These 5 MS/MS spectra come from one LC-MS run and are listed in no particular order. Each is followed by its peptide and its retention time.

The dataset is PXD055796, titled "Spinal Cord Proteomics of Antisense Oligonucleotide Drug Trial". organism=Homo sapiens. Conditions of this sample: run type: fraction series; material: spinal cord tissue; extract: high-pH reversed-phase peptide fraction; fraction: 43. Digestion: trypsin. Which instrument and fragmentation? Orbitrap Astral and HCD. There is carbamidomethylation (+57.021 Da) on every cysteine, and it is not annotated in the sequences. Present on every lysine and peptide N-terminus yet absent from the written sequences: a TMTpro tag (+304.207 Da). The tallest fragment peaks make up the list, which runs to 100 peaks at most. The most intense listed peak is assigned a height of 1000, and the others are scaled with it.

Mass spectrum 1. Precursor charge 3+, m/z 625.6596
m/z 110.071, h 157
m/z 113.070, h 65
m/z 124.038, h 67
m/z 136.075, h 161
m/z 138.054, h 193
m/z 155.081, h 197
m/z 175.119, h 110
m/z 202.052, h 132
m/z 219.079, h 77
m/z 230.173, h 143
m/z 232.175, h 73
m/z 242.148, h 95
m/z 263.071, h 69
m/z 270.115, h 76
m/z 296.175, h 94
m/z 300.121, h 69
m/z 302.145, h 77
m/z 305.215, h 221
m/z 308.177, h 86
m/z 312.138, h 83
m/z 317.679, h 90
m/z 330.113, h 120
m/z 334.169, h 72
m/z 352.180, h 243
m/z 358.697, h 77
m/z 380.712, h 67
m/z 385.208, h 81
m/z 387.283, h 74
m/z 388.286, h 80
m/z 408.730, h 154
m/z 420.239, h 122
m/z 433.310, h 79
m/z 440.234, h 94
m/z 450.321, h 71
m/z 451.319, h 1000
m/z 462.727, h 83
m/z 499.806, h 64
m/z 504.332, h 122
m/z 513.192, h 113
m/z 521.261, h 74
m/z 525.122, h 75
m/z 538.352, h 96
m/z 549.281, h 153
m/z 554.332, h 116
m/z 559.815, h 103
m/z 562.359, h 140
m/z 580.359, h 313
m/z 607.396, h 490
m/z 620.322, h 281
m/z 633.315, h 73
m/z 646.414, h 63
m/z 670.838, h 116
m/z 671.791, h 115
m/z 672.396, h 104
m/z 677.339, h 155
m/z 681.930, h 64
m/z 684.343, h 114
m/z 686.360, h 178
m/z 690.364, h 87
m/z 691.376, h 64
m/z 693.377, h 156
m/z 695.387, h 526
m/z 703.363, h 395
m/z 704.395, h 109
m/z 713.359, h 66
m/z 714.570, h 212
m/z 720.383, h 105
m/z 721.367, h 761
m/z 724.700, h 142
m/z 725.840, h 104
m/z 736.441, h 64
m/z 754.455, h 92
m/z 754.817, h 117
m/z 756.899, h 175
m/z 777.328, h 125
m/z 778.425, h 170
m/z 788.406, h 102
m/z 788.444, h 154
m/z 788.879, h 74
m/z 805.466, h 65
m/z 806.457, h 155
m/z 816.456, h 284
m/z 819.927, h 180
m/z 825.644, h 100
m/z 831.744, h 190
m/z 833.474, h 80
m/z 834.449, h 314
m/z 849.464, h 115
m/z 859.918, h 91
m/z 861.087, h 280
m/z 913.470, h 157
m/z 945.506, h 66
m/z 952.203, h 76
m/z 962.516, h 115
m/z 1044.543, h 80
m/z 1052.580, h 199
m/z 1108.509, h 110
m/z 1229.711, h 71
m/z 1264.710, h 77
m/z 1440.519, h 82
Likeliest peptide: DEATLQAM(ox)DEK (firm, 99%)
Peak annotations: 305.215 is whole tag, 420.239 is b1, 433.310 is y1-H2O, 451.319 is y1, 521.261 is y6^2, 549.281 is b2, 580.359 is y2, 620.322 is b3, 695.387 is y3, 703.363 is b4-H2O, 721.367 is b4, 778.425 is y4-CH4SO, 806.457 is a5, 834.449 is b5, 849.464 is y5-CH4SO, 962.516 is b6
Recorded at 3.0 min

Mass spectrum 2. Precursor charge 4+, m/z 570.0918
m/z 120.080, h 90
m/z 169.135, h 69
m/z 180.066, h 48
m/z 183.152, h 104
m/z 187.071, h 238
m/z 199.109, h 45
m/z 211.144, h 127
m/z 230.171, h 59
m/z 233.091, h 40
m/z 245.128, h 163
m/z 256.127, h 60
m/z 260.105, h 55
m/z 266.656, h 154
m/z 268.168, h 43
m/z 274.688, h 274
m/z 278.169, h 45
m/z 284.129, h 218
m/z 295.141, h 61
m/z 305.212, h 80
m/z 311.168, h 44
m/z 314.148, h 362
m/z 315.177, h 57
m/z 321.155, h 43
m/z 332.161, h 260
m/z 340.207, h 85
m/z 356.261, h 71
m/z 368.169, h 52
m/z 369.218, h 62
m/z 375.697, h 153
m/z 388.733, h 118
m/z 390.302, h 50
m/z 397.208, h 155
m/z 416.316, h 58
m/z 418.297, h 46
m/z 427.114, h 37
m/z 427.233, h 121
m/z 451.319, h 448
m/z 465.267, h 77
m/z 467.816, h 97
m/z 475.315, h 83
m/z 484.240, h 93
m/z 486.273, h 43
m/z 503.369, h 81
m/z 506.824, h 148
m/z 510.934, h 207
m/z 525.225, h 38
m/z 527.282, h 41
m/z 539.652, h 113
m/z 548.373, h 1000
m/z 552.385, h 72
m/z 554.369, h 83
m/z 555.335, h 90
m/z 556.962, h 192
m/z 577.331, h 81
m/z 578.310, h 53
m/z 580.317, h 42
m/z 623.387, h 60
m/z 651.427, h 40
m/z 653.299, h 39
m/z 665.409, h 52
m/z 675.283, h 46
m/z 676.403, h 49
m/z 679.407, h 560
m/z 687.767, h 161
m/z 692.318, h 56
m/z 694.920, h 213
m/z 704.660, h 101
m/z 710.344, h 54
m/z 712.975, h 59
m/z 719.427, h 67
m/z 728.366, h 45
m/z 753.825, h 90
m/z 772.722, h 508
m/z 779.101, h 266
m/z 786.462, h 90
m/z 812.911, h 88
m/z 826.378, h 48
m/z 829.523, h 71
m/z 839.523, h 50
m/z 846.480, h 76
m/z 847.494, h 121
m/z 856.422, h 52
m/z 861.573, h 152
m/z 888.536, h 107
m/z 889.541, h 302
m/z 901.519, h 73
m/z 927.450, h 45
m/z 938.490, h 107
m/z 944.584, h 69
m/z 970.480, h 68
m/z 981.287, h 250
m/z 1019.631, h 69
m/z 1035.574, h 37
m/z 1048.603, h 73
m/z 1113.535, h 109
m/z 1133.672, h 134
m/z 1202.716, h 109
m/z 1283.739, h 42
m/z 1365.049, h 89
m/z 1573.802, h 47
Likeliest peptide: IGFGPIPFSLPEGLPK (firm, 99%)
Peak annotations: 120.080 is imm. F, 274.688 is y2^2, 305.212 is whole tag, 314.148 is int PFS-H2O, 332.161 is int PFS, 390.302 is a1, 397.208 is int LPEG, 418.297 is b1, 451.319 is y1, 475.315 is b2, 548.373 is y2, 679.407 is b4, 694.920 is y10^2, 829.523 is y5-H2O, 889.541 is b6, 944.584 is y6, 1133.672 is b8
Recorded at 15.6 min

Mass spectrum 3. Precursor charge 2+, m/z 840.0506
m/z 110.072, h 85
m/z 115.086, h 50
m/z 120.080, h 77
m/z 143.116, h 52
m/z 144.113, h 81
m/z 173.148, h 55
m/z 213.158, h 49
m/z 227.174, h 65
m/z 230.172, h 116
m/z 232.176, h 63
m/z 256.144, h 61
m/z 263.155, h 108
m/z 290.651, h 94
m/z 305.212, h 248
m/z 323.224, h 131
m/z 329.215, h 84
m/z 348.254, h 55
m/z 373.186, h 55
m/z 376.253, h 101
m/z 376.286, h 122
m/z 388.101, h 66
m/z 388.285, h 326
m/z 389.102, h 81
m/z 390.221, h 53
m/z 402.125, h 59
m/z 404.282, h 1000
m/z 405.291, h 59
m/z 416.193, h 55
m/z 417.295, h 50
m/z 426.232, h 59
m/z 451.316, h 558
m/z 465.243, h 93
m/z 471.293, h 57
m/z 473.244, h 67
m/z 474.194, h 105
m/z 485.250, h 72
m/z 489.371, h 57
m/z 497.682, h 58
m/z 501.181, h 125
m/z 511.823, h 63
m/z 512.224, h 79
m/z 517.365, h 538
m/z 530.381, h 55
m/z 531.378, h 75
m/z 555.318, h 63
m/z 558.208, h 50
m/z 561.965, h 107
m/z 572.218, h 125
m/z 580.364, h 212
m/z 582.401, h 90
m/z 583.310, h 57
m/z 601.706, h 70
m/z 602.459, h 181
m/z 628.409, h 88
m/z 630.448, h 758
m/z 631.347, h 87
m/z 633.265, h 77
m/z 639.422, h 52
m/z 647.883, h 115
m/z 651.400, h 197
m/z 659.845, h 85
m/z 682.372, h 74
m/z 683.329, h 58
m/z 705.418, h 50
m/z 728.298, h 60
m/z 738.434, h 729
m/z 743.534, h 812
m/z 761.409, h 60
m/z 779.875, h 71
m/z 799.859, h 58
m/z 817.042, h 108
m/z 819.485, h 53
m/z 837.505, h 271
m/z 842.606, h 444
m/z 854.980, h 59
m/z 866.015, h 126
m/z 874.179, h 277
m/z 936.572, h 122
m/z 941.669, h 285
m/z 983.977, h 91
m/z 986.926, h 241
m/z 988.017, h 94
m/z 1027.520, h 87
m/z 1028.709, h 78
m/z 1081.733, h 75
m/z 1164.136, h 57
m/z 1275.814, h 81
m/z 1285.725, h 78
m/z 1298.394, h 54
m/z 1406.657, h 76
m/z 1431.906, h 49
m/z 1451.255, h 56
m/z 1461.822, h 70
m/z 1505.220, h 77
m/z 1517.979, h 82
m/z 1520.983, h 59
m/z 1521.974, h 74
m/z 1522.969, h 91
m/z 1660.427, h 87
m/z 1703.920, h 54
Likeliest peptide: VLILVVSAEK (firm, 99%)
Peak annotations: 213.158 is int LV, 227.174 is int LI, 305.212 is whole tag, 376.286 is a1, 404.282 is b1, 451.316 is y1, 489.371 is a2, 517.365 is b2, 580.364 is y2, 602.459 is a3, 630.448 is b3, 651.400 is y3, 738.434 is y4, 743.534 is b4, 819.485 is y5-H2O, 837.505 is y5, 842.606 is b5, 936.572 is y6, 941.669 is b6, 1028.709 is b7, 1081.733 is b8-H2O, 1275.814 is y9
Recorded at 13.5 min

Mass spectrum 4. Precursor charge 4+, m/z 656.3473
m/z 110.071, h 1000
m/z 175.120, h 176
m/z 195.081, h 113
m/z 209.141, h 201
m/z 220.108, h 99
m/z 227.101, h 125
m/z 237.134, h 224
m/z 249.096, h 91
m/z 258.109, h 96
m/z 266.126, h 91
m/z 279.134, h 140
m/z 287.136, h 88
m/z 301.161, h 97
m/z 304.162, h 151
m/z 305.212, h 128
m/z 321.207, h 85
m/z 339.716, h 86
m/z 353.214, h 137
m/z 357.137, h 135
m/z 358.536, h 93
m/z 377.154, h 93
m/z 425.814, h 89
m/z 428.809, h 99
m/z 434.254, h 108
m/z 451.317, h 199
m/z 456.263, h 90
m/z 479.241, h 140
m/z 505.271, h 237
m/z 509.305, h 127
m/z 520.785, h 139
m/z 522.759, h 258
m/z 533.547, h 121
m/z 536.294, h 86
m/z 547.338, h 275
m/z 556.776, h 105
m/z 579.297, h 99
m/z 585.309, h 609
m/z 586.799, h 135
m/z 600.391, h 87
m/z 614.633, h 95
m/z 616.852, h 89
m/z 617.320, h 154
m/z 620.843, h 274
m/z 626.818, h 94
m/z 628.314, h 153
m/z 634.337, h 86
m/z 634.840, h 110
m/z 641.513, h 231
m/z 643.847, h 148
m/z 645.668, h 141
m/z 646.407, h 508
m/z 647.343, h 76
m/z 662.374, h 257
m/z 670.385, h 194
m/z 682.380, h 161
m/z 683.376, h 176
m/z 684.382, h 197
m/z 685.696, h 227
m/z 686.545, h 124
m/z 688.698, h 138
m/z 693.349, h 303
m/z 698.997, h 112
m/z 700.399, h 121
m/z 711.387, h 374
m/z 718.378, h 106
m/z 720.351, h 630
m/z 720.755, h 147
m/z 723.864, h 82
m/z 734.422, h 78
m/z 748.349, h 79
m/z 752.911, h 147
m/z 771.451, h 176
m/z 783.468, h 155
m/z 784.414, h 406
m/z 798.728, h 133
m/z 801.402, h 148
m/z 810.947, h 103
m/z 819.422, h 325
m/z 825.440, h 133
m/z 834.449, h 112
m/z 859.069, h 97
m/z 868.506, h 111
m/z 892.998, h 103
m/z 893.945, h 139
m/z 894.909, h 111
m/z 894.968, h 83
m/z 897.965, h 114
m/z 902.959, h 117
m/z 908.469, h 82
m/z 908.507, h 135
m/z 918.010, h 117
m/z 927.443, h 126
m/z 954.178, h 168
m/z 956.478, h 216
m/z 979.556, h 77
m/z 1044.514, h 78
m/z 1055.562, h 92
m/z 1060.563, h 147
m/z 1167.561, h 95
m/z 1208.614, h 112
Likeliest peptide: IEVHQEEVVAEVHVSTVEER (firm, 99%)
Peak annotations: 110.071 is imm. H, 175.120 is y1, 287.136 is y2-NH3, 304.162 is y2, 305.212 is whole tag, 456.263 is b5^2, 520.785 is b6^2, 547.338 is b2, 585.309 is b7^2, 628.314 is y11^2, 634.840 is b8^2, 646.407 is b3, 684.382 is b9^2, 711.387 is b10-NH3^2, 718.378 is y13-H2O^2, 720.351 is y6, 783.468 is b4, 784.414 is b11^2, 801.402 is y7-H2O, 819.422 is y7, 825.440 is b12-NH3^2, 956.478 is y8, 1055.562 is y9, 1167.561 is y10-NH3
Recorded at 5.9 min

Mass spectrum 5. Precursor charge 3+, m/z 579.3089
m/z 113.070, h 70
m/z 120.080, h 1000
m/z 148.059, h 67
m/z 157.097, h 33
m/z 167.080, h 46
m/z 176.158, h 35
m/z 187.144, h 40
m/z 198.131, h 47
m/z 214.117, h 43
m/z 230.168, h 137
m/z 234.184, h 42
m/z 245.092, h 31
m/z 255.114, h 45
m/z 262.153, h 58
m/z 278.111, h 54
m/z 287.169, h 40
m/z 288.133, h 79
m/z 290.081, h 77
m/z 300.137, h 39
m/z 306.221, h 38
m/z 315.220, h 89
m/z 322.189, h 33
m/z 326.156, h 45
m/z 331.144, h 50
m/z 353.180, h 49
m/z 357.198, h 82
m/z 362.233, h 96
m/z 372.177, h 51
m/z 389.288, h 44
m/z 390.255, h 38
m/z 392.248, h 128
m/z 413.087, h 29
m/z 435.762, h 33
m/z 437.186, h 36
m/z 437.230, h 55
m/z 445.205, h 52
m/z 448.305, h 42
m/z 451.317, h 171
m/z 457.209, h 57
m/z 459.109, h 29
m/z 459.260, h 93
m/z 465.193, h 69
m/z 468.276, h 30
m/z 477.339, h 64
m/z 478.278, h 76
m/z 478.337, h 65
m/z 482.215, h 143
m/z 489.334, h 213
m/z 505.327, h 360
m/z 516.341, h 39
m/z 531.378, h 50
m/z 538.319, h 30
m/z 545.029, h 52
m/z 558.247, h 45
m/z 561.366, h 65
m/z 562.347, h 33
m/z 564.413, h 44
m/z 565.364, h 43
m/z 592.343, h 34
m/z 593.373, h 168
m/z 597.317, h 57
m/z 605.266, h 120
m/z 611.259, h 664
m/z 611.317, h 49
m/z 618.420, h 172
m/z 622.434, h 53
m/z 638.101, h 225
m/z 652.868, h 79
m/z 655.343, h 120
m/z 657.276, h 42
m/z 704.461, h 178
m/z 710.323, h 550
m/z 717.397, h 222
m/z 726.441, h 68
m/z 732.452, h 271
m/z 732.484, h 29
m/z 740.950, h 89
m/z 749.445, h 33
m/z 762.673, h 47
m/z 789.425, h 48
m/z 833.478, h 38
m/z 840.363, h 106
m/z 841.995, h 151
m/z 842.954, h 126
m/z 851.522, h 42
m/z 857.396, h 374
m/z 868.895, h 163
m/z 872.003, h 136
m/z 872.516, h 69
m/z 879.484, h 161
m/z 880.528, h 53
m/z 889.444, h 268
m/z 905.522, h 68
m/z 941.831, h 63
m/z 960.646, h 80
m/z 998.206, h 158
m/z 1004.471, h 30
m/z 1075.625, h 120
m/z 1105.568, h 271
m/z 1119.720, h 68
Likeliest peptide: SIINFFVECFR (firm, 99%)
Peak annotations: 120.080 is imm. F, 322.189 is y2, 392.248 is b1, 465.193 is y3-NH3, 477.339 is a2, 482.215 is y3, 505.327 is b2, 611.259 is y4, 618.420 is b3, 704.461 is a4, 710.323 is y5, 732.452 is b4, 840.363 is y6-NH3, 857.396 is y6, 1004.471 is y7
Recorded at 15.6 min